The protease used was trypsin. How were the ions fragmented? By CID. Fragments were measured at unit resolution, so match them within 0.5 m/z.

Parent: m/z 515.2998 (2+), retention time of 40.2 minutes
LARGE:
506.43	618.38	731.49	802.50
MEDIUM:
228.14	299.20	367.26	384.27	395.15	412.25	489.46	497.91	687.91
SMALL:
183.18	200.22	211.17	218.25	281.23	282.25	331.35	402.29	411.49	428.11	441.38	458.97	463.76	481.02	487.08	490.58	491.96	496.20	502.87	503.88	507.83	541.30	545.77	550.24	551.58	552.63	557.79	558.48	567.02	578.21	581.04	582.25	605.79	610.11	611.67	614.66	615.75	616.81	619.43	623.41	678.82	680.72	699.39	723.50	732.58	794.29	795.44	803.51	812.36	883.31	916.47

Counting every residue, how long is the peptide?
The peptide is 10 residues long.

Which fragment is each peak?
211.17 is b2-NH3 | 218.25 is y2 | 228.14 is b2 | 281.23 is b3-H2O | 299.20 is b3 | 331.35 is y3 | 384.27 is a4 or y4-H2O | 395.15 is b4-NH3 | 402.29 is y4 | 412.25 is b4 | 489.46 is y5 | 490.58 is y5 iso1 | 506.43 is prec-H2O 2+ | 541.30 is b5 | 618.38 is y6 | 619.43 is y6 iso1 | 699.39 is b7 | 731.49 is y7 | 732.58 is y7 iso1 | 795.44 is b8-NH3 | 802.50 is y8 | 803.51 is y8 iso1 | 916.47 is y9

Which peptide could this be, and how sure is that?
LNAIESAIAK
Reliability: almost certain, 99%

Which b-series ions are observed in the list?
b2, b3, b4, b5 and b7.

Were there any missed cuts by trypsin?
It has none.

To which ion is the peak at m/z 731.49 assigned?
m/z 731.49 is identified as y7, representing the last 7 residues (IESAIAK), charge 1+.

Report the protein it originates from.
MICOS complex subunit MIC60 (A0A8W8IMY3), residues 287 to 296 (shared; other genes: 4).